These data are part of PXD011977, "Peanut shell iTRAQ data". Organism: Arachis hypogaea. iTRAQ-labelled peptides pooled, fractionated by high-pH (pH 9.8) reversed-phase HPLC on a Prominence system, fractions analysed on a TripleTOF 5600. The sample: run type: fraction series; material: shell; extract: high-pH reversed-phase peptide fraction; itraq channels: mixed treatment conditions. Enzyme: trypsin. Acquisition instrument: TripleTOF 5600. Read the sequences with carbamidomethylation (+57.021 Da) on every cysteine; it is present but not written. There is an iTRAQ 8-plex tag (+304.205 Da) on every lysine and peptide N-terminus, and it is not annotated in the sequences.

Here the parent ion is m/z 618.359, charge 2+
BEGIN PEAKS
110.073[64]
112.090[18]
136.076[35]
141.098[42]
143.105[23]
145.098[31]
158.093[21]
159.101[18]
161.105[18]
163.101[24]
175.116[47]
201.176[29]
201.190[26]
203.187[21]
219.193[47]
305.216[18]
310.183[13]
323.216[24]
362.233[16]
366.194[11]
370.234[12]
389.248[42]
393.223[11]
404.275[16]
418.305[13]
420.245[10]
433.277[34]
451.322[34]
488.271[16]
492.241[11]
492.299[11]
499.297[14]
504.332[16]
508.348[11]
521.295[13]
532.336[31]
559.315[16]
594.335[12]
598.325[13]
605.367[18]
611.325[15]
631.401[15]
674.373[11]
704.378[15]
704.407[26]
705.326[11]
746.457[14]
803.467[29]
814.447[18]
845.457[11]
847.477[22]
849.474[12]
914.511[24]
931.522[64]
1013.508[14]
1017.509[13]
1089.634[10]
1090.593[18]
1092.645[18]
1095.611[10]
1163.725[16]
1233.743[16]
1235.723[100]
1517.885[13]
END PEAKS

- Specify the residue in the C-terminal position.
  Arginine (R).

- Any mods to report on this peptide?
  No, none to report.

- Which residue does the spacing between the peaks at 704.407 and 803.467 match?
  Taking the difference yields 99.060, in agreement with valine (V), residue mass 99.068.

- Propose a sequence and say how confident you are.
  QVVTDLTR
Conf.: strong

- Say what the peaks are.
  175.116,y1+
389.248,y3+
704.407,y6+
803.467,y7+
433.277,b1+
532.336,b2+
631.401,b3+
847.477,b5+
158.093,y1-NH3+
393.223,y7-H2O++
504.332,a2+
1235.723,prec+

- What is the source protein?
  PheRS DNA binding domain-containing protein (Ahy_B03g068108, A0A445A8P6), residues 178 to 185 (other genes whose proteins hold it: 1).

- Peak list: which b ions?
  b1, b2, b3 and b5.